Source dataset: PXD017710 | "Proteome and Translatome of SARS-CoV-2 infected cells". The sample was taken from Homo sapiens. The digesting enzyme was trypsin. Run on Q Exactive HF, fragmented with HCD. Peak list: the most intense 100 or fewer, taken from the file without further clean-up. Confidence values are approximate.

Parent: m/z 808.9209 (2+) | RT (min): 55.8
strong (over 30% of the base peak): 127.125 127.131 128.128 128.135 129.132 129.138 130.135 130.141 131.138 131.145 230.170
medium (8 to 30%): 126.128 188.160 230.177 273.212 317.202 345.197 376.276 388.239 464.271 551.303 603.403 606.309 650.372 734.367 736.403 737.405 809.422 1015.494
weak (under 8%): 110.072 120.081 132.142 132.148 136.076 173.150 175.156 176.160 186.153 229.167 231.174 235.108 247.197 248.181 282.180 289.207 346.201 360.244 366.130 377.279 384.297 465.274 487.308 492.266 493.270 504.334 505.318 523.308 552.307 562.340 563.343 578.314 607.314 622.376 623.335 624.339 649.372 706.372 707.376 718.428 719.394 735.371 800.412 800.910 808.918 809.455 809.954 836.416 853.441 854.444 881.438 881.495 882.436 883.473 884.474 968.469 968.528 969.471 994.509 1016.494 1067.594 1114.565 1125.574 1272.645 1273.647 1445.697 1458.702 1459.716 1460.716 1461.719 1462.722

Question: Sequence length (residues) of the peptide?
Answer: 10 residues.

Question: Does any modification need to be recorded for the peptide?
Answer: Yes. Modification entry: a TMT 6/10/11-plex tag on the N-terminus and a TMT 6/10/11-plex tag on K10.

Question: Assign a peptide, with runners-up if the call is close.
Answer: [TMT6plex]-DFNQFSSGEK[TMT6plex], probability 0.99

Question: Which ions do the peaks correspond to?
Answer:
* 376.276 = y1+
* 505.318 = y2+
* 562.340 = y3+
* 649.372 = y4+
* 736.403 = y5+
* 883.473 = y6+
* 1125.574 = y8+
* 1272.645 = y9+
* 345.197 = b1+
* 492.266 = b2+
* 606.309 = b3+
* 734.367 = b4+
* 881.438 = b5+
* 968.469 = b6+
* 487.308 = y2-H2O+
* 994.509 = y7-NH3+
* 317.202 = a1+
* 464.271 = a2+
* 578.314 = a3+
* 706.372 = a4+
* 853.441 = a5+
* 800.412 = precursor-NH3++
* 808.918 = precursor++
* 120.081 = immonium F
* 230.170 = whole tag
* 126.128 = reporter
* 127.125 = reporter
* 127.131 = reporter
* 128.128 = reporter
* 128.135 = reporter
* 129.132 = reporter
* 129.138 = reporter
* 130.135 = reporter
* 130.141 = reporter
* 131.138 = reporter
* 131.145 = reporter
* 132.142 = reporter iso1
* 132.148 = reporter iso1
* 231.174 = whole tag iso1
* 346.201 = b1+ iso1
* 377.279 = y1+ iso1
* 465.274 = a2+ iso1
* 493.270 = b2+ iso1
* 563.343 = y3+ iso1
* 607.314 = b3+ iso1
* 707.376 = a4+ iso1
* 735.371 = b4+ iso1
* 800.910 = precursor-NH3++ iso1
* 854.444 = a5+ iso1
* 882.436 = b5+ iso1
* 884.474 = y6+ iso1
* 969.471 = b6+ iso1
* 1273.647 = y9+ iso1
Probable second peptide in the scan: [TMT6plex]-SAYVSYDVQK[TMT6plex]/2 at m/z 809.45, with b2+ 388.239, y2+ 504.334, b3+ 551.303, y3+ 603.403, b4+ 650.372, y4+ 718.428, b5+ 737.405, y5+ 881.495, y6+ 968.528, b7+ 1015.494, y7+ 1067.594, b8+ 1114.565